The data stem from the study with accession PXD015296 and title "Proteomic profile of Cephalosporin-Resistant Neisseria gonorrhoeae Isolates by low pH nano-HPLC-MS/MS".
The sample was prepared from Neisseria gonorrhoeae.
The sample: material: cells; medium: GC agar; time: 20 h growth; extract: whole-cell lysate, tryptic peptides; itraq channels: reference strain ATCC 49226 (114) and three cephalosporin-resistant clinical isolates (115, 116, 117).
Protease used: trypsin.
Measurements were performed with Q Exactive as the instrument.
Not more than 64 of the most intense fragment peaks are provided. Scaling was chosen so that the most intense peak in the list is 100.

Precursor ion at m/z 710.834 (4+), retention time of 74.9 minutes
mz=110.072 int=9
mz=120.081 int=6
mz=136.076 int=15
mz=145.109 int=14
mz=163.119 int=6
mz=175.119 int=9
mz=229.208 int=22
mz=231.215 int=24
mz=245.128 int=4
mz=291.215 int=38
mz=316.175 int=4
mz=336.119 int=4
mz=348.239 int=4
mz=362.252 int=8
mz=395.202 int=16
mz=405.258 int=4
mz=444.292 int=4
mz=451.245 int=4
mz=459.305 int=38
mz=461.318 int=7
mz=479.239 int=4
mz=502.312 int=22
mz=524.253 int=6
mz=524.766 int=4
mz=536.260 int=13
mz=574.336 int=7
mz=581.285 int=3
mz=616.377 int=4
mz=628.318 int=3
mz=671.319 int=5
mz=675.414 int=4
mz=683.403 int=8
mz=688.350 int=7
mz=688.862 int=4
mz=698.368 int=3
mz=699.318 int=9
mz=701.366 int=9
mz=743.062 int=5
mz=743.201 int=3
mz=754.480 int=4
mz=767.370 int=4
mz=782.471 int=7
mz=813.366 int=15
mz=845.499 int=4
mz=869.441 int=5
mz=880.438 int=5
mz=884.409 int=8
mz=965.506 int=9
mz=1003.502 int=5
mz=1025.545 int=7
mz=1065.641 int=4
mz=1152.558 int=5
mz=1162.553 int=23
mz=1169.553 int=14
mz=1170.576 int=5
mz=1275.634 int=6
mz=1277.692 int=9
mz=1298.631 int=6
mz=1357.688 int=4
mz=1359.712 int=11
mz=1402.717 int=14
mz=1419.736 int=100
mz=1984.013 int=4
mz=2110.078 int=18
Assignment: [iTRAQ4plex]-GNYGYNAGSGEYGDMIGM[Oxidation]GVLDPAK[iTRAQ4plex] (prob. 0.55); alternatively [iTRAQ4plex]-GNYGYNAGSGEYGDM[Oxidation]IGMGVLDPAK[iTRAQ4plex] (prob. 0.35)
The peaks do not settle the modification site.
Measured neutral mass: 2839.307 Da
Ions assigned, assuming the first: [(291.22, "y1"), (362.25, "y2"), (459.31, "y3"), (574.34, "y4"), (316.18, "b2"), (479.24, "b3"), (536.26, "b4"), (699.32, "b5"), (813.37, "b6"), (884.41, "b7"), (451.25, "a3"), (336.12, "int. YGD"), (136.08, "imm. Y"), (145.11, "whole tag")]